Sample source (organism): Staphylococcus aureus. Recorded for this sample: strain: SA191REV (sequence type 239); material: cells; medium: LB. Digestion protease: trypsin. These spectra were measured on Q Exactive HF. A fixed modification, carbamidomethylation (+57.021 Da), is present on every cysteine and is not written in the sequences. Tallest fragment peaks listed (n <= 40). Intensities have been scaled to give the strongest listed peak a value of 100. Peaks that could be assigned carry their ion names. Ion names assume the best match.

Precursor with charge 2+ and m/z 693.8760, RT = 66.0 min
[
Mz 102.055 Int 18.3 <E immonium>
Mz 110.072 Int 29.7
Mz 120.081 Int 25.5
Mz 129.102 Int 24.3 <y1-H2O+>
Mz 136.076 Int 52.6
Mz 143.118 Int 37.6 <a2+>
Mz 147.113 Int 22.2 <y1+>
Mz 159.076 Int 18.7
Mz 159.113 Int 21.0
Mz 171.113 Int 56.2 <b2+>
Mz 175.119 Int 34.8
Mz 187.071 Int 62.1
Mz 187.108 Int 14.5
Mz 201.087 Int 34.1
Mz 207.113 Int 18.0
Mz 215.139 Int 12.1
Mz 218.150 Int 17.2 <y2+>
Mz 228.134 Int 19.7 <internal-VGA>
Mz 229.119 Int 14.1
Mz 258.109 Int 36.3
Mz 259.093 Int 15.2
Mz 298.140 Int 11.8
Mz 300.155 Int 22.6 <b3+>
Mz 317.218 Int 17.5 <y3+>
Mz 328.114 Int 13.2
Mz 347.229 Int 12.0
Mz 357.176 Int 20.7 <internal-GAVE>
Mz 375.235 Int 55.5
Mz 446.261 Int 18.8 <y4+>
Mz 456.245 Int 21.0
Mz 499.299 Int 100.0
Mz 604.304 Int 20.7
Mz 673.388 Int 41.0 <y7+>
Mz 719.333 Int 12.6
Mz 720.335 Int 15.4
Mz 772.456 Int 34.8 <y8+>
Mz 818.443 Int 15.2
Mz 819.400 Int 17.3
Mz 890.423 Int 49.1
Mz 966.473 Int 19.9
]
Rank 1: VAEESVVGAVEVAK
Estimated probability: 0.99
Close rivals: none close
Formula: C60H103N15O22; Calculated mass: 1385.7402 Da; Intensity explained: 32%; Backbone bonds with an ion: 8 of 13; Precursor neutral mass: 1385.737 Da; Order not fixed by the main ion series: V1-A2, E4-V6, G8-V10